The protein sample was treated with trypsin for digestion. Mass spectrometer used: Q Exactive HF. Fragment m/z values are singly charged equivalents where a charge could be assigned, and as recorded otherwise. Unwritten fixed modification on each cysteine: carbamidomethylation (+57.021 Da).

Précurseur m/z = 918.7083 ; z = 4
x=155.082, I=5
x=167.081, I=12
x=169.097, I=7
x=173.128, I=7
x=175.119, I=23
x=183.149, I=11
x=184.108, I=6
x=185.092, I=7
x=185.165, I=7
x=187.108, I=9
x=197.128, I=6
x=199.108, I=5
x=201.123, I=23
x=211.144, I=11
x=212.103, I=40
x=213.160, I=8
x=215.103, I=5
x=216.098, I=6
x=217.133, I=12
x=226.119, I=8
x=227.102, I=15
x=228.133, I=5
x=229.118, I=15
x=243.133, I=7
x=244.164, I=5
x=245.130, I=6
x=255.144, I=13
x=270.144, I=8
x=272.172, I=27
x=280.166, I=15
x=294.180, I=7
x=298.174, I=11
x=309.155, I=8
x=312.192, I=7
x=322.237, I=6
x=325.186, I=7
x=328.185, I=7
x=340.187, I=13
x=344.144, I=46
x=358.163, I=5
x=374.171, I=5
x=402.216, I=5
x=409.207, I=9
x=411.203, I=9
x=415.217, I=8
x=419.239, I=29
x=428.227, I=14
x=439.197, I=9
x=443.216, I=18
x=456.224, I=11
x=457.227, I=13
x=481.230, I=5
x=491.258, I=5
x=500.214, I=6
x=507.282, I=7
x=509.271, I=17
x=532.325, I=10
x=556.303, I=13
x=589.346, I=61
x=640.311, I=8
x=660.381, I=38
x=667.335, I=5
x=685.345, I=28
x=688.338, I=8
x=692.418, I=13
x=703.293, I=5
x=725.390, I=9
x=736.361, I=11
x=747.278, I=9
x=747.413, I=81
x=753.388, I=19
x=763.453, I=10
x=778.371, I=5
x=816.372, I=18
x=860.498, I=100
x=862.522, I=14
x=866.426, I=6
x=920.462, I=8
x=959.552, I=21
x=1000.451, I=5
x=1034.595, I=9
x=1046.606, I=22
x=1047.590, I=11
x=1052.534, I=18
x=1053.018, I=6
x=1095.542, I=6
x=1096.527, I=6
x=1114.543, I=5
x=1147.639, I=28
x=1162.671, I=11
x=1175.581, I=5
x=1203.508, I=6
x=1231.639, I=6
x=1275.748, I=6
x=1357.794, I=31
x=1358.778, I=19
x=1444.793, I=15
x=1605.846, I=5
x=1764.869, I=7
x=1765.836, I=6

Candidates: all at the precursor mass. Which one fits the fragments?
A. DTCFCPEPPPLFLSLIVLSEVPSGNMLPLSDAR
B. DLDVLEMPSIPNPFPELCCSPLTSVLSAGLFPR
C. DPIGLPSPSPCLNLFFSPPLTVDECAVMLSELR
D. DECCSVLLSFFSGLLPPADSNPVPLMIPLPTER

The answer is B, DLDVLEMPSIPNPFPELCCSPLTSVLSAGLFPR.

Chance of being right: 0.99
Peak identities:
mz,ion
175.119,y1+
272.172,y2+
419.239,y3+
532.325,y4+
589.346,y5+
660.381,y6+
747.413,y7+
860.498,y8+
959.552,y9+
1046.606,y10+
1147.639,y11+
1357.794,y13+
1444.793,y14+
1764.869,y16+
1052.534,y19++
1231.639,y22++
229.118,b2+
344.144,b3+
443.216,b4+
556.303,b5+
685.345,b6+
816.372,b7+
1000.451,b9+
255.144,y2-NH3+
402.216,y3-NH3+
667.335,b6-H2O+
1095.542,b10-H2O+
201.123,a2+
415.217,a4+
167.081,int PS-H2O
169.097,int SV-H2O
183.149,int IP-CO
184.108,int PN-CO
185.092,int PS
185.165,int VL-CO
187.108,int SV
199.108,int PE-CO
211.144,int IP
212.103,int PN
213.160,int VL
215.103,int DV
216.098,int SAG
217.133,int PF-CO
227.102,int PE
243.133,int LE
245.130,int PF
280.166,int PSI-H2O
294.180,int PLT-H2O
298.174,int PSI
309.155,int PNP
312.192,int PLT
325.186,int IPN
328.185,int LDV
340.187,int PEL
374.171,int LEM
456.224,int PNPF
457.227,int DVLE
500.214,int PELC
509.271,int PSIPN
747.278,int PELCCS